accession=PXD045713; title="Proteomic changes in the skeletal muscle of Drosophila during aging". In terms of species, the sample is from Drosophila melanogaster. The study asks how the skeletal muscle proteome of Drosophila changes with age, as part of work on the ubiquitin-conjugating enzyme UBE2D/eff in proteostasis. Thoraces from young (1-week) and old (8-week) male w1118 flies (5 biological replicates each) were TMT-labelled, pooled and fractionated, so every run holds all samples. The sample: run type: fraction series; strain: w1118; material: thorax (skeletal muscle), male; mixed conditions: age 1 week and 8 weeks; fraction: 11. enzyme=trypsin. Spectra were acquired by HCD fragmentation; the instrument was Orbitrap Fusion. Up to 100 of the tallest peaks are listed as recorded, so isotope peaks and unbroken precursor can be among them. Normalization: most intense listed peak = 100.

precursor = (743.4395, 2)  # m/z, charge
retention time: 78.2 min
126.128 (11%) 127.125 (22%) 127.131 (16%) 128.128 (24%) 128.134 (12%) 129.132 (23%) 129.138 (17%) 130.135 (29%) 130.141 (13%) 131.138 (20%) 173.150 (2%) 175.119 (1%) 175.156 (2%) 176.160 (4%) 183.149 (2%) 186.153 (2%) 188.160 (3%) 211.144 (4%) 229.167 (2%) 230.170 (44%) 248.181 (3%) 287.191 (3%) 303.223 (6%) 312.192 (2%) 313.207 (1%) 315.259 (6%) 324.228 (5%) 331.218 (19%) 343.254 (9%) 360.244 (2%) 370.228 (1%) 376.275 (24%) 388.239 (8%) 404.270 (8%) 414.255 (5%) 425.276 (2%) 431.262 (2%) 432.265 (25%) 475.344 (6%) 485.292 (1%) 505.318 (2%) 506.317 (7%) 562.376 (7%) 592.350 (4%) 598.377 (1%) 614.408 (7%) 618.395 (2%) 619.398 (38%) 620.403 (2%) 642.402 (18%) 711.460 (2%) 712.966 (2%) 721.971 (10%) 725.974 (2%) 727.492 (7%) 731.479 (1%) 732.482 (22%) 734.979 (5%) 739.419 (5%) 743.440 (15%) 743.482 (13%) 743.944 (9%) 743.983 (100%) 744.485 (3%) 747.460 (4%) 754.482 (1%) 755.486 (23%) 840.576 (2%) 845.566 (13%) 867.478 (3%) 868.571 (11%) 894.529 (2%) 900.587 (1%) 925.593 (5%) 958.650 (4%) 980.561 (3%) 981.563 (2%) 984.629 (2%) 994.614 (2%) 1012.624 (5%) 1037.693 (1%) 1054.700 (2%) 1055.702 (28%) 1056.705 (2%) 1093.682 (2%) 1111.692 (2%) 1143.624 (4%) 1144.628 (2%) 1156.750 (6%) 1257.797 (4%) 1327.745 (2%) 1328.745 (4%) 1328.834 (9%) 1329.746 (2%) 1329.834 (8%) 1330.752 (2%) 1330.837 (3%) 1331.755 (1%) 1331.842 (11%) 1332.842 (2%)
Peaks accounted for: 126.128 (reporter); 127.125 (reporter); 127.131 (reporter); 128.128 (reporter); 128.134 (reporter); 129.132 (reporter); 129.138 (reporter); 130.135 (reporter); 130.141 (reporter); 131.138 (reporter); 230.170 (tag ion); 315.259 (a(1)); 343.254 (b(1)); 376.275 (y(1)); 505.318 (y(2)); 506.317 (b(2)); 592.350 (y(3)); 619.398 (b(3)); 620.403 (b(3) 13C); 739.419 (y(4)); 743.440 (precursor++); 743.944 (precursor++ 13C); 747.460 (b(4)); 867.478 (y(5)); 894.529 (b(5)); 980.561 (y(6)); 981.563 (y(6) 13C); 1143.624 (y(7)); 1144.628 (y(7) 13C)
Suggested sequence: (tmt)-IYLQFSEK(tmt) (99%)
PTMs: a TMT 6/10/11-plex tag on the N-terminus and a TMT 6/10/11-plex tag on K8
Elemental formula: C65[13C]8H114N12[15N]2O18
Monoisotopic mass: 1484.8645 Da
Error: -0.0 ppm
Backbone bonds with an ion: 7 of 7
Probable second peptide in the scan: (tmt)-TTPLLIGSVK(tmt), charge 2, m/z 743.98; its peaks: 432.265 (b(2)); 475.344 (y(2)); 562.376 (y(3)); 642.402 (b(4)); 732.482 (y(5)); 755.486 (b(5)); 845.566 (y(6)); 868.571 (b(6)); 925.593 (b(7)); 958.650 (y(7)); 1012.624 (b(8)); 1055.702 (y(8)); 1111.692 (b(9)); 1156.750 (y(9))